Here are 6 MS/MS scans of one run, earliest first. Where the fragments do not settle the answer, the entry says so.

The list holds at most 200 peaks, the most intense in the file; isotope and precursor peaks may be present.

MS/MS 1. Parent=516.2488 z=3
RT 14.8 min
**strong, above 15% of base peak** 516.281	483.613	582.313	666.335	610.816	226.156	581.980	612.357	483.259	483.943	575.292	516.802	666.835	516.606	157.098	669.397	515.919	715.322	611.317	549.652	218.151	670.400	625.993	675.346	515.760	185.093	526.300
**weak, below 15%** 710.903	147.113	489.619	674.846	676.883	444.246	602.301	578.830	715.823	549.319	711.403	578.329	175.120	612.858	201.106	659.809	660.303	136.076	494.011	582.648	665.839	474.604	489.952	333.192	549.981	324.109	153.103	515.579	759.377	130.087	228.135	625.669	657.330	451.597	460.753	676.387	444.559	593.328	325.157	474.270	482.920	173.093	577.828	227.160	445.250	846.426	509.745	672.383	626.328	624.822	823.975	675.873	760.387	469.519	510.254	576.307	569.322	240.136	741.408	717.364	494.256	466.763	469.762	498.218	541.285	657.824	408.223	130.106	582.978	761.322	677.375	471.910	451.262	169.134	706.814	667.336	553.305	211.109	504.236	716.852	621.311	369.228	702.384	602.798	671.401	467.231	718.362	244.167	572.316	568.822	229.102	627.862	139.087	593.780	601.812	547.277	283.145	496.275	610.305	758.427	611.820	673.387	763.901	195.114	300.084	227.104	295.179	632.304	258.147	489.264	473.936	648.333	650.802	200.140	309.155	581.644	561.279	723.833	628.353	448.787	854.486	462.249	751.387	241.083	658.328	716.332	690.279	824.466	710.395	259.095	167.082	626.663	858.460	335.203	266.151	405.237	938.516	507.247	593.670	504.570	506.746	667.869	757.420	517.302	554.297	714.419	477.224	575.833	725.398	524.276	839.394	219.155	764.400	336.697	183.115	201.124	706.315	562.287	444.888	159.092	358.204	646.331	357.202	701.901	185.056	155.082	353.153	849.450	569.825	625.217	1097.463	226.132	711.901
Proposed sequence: VQDNHLS(ph)PNKWK at M+1 [very high]
Observed mass: 1545.725 Da (M+1 peak); Order not shown by the fragments: D3-L6, P8-K10
Annotation:
130.087  y1-NH3
147.113  y1
159.092  imm(W)
200.140  a2
211.109  b2-NH3
228.135  b2
325.157  b3-H2O
333.192  y2
336.697  y5++
483.259  precursor-H3PO4+++
496.275  y8-H3PO4++
553.305  y9-H3PO4++
593.780  y9-NH3++
610.816  y10-H3PO4++
611.317  y10-H3PO4++ isotope
611.820  y10-H3PO4++ 2nd isotope
650.802  y10-H2O++
659.809  y10++
672.383  y5
673.387  y5 isotope
674.846  y11-H3PO4++
675.346  y11-H3PO4++ isotope
715.322  y11-NH3++
715.823  y11-NH3++ isotope
723.833  y11++
741.408  y6-H3PO4
839.394  y6
854.486  y7-H3PO4

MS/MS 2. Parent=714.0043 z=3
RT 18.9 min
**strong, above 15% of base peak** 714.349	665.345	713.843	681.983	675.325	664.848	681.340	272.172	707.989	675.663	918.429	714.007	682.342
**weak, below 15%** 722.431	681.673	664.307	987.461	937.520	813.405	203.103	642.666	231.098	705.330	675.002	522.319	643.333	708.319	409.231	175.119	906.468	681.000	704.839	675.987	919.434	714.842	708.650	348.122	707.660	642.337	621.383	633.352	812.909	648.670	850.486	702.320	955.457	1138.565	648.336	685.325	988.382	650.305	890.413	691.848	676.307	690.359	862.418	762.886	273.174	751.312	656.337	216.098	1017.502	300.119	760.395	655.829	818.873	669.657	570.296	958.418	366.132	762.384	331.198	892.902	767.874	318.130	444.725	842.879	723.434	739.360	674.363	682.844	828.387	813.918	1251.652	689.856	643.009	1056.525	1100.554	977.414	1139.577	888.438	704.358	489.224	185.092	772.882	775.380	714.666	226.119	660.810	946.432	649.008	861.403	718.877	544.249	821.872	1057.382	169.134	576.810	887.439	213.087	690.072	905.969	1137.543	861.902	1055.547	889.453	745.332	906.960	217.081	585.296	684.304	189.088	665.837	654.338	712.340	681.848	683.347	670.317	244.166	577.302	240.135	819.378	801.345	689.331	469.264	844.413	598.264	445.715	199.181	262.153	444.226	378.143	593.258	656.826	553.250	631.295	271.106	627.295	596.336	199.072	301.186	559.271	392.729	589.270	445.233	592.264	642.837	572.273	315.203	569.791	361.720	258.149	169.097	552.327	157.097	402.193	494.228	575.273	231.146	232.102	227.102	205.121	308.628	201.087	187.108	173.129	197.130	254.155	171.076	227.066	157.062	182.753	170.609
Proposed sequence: TSSRYS(ph)PESQSQTVLHPR [moderate] / T(ph)SSRYSPESQSQTVLHPR [very low] / TSS(ph)RYSPESQSQTVLHPR [very low] / TS(ph)SRYSPESQSQTVLHPR [very low]
Observed mass: 2138.991 Da
Annotation for the first candidate:
171.076  b2-H2O
175.119  y1
189.088  b2
205.121  y3++
272.172  y2
273.174  y2 isotope
361.720  y6++
409.231  y3
469.264  y8++
489.224  b9-H3PO4++
522.319  y4
553.250  b10-H3PO4++
576.810  y10++
621.383  y5
664.307  b6-H3PO4
681.340  precursor-H3PO4+++
681.673  precursor-H3PO4+++ isotope
689.856  y12++
690.359  y12++ isotope
707.989  precursor-H2O+++
708.319  precursor-H2O+++ isotope
708.650  precursor-H2O+++ 2nd isotope
722.431  y6
723.434  y6 isotope
850.486  y7
937.520  y8
988.382  b8

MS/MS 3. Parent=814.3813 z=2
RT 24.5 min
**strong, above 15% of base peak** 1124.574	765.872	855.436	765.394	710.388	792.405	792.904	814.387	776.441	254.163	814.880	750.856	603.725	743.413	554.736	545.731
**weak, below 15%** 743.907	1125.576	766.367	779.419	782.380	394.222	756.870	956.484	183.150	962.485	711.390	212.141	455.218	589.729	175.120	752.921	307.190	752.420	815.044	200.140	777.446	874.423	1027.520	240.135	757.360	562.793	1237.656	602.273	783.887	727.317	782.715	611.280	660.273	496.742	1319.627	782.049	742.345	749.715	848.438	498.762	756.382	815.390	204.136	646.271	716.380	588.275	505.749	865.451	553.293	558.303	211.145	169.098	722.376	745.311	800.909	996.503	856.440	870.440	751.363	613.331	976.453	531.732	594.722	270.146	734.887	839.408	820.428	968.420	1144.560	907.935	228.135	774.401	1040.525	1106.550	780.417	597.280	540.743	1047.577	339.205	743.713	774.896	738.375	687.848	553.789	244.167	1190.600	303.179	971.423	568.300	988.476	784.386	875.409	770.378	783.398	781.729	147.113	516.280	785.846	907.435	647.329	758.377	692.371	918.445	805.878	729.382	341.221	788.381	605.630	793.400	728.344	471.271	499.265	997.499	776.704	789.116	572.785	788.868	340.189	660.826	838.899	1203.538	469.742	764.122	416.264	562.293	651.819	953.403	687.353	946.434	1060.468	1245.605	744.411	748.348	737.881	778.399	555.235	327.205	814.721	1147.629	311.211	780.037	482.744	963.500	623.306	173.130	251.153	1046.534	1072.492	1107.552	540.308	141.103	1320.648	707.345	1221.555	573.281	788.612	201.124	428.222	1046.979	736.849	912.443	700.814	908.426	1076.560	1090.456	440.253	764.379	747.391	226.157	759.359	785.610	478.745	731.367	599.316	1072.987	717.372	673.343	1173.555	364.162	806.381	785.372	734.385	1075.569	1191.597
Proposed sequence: PIEDINS(ph)PEHIQR [high]
Observed mass: 1626.748 Da; Order not shown by the fragments: P1-I2, N6-S7, P8-H10
Annotation:
175.120  y1
183.150  a2
211.145  b2
303.179  y2
340.189  b3
416.264  y3
455.218  b4
540.308  a5
568.300  b5
765.394  precursor-H3PO4++
779.419  y6
780.417  y6 isotope
814.387  precursor++
848.438  y7-H3PO4
962.485  y8-H3PO4
1060.468  y8
1075.569  y9-H3PO4
1173.555  y9
1190.600  y10-H3PO4
1191.597  y10-H3PO4 isotope

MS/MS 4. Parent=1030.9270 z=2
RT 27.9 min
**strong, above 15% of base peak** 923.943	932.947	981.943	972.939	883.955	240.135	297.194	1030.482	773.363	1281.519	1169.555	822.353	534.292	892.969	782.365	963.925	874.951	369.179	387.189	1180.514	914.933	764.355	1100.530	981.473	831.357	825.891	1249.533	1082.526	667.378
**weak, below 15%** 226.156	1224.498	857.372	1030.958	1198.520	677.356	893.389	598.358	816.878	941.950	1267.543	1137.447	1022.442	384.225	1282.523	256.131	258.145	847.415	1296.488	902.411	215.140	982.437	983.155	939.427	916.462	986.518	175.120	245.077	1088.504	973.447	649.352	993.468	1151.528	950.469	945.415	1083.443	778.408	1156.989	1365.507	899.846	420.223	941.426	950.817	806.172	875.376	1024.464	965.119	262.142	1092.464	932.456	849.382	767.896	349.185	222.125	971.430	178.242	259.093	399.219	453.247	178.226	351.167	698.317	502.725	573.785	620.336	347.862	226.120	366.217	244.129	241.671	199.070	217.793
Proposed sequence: TLSPAKS(ph)PSS(ph)S(ph)TGSIASSR [moderate] / TLSPAKS(ph)PS(ph)SS(ph)TGSIASSR [very low]
Observed mass: 2059.839 Da
Annotation for the first candidate:
175.120  y1
215.140  b2
349.185  y3
399.219  b4
420.223  y4
598.358  b6
620.336  y6
667.378  b7-H3PO4
677.356  y7
778.408  y8
831.357  y16-H3PO4++
847.415  y9-H3PO4
945.415  y9
981.943  precursor-H3PO4++
982.437  precursor-H3PO4++ isotope
1198.520  y12-H3PO4
1296.488  y12
1365.507  y13-H3PO4

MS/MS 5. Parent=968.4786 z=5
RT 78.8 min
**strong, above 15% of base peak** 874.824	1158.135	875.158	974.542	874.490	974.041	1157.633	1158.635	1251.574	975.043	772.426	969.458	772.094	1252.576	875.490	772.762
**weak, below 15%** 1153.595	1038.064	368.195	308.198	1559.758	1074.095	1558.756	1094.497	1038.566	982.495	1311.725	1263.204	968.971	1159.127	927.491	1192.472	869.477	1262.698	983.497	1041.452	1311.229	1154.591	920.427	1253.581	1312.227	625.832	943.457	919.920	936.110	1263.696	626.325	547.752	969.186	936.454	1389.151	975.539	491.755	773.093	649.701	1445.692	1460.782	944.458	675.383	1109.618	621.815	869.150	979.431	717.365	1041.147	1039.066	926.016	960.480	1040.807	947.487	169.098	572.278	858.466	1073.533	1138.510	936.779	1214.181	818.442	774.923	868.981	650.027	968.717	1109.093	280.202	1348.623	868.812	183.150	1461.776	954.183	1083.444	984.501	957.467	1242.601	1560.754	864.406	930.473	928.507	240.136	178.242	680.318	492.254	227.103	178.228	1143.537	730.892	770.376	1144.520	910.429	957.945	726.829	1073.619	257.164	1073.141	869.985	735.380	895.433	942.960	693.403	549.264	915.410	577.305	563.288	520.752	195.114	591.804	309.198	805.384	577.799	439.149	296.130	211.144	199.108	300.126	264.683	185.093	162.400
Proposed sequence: unassigned
Observed mass: 4837.357 Da

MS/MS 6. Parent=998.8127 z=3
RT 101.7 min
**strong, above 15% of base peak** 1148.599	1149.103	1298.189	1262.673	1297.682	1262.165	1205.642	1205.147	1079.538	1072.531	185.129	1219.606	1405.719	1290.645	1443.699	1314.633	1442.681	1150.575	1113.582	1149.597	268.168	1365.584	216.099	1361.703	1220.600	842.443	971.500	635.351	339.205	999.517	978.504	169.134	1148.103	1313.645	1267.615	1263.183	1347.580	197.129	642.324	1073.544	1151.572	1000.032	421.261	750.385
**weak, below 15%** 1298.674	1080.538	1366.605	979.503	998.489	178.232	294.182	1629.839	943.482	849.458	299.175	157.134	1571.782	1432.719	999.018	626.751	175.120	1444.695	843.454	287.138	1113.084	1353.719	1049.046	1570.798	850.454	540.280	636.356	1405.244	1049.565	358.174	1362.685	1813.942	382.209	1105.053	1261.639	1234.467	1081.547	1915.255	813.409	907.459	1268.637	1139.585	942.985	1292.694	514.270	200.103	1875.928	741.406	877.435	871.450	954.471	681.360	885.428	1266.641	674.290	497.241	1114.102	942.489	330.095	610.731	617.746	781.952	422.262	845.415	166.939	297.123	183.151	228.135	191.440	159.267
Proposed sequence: GPS(ph)PLTM(ox)GAQDTLPVAAAFTETVNAYFK at M+1 [moderate] / GPSPLT(ph)M(ox)GAQDTLPVAAAFTETVNAYFK at M+1 [very low]
Observed mass: 2993.416 Da (M+1 peak)
Annotation for the first candidate:
294.182  y2
642.324  y5
741.406  y6
842.443  y7
871.450  y16++
954.471  y8-NH3
971.500  y8
1072.531  y9
1073.544  y9 isotope
1219.606  y10
1220.600  y10 isotope
1234.467  b12-H2O
1267.615  b13-H3PO4
1290.645  y11
1347.580  b13-H2O
1361.703  y12
1365.584  b13
1432.719  y13

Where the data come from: organism=Mus musculus. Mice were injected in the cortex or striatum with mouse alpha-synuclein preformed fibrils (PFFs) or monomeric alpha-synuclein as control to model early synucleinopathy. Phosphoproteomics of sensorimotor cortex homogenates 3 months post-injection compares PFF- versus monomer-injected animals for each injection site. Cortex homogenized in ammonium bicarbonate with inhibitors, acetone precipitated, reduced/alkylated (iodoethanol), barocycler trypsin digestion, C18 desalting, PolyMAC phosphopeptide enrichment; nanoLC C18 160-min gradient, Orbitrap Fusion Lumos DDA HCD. Recorded for this sample: strain: C57; material: sensorimotor cortex homogenate; treatment: alpha-synuclein preformed fibrils; time: 3 months post-injection; extract: phosphopeptide enrichment (PolyMAC). Cleavage enzyme: trypsin. The fragmentation method was HCD, and the measurements were made on Orbitrap Fusion Lumos.